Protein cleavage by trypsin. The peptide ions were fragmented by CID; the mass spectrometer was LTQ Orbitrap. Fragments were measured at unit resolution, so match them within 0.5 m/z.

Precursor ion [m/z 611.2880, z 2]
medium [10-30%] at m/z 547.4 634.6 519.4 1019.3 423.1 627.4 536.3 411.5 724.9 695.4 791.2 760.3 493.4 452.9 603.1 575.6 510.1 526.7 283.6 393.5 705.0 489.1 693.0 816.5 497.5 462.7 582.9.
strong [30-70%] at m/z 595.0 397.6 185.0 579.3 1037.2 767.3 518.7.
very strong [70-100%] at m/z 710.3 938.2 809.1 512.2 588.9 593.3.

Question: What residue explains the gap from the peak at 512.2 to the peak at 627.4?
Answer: The spacing of 115.2 matches aspartate (D), whose residue mass is 115.0.

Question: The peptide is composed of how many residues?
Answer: The peptide is 11 residues long.

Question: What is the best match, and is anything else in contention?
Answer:
1. ALVEVDGDM(ox)EK | firm

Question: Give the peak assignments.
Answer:
b2 185.0
y3 423.1
b5 512.2
y9(2+) 519.4
y10(2+) 575.6
y5 595.0
b6 627.4
y6-NH3 693.0
y6 710.3
y7-H2O 791.2
y7 809.1
y8 938.2
y9-H2O 1019.3
y9 1037.2